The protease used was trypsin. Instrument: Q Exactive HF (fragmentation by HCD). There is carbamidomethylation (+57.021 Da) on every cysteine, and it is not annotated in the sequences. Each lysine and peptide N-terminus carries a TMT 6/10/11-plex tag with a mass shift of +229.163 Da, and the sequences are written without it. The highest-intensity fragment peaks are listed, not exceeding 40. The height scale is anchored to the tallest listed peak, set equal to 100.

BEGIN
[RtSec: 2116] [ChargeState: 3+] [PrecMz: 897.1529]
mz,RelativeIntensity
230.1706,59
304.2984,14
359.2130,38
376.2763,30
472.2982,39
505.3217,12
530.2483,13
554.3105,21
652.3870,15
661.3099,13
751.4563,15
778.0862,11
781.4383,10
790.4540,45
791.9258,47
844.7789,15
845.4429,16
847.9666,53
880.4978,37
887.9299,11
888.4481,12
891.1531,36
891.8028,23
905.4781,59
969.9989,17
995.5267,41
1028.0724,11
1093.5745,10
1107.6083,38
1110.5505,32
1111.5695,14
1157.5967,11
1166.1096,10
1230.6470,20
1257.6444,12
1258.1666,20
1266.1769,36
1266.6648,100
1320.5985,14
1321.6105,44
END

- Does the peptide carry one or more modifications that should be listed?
  Modifications to report: none.

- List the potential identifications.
  EFEKDKDDDEVFEK
Posterior probability: 99%

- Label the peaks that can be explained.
  * 230.1706 = tag ion
* 905.4781 = b9^2+
* 847.9666 = b8^2+
* 791.9258 = y9^2+
* 790.4540 = b7^2+
* 995.5267 = y6
* 359.2130 = b1
* 1107.6083 = b5
* 880.4978 = y5
* 891.1531 = p-H2O^3+
* 1110.5505 = y7
* 376.2763 = y1
* 554.3105 = b5^2+
* 969.9989 = b10^2+
* 751.4563 = y4
* 652.3870 = y3
* 505.3217 = y2
* 1157.5967 = b13^2+
* 1028.0724 = y11^2+
* 1166.1096 = y13^2+
* 781.4383 = b7-H2O^2+

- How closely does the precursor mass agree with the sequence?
  Expected m/z 897.1508; deviation +2.3 ppm.

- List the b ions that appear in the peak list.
  b1, b5, b7, b8, b9, b10 and b13.

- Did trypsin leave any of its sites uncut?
  2 altogether: after K4 and K6.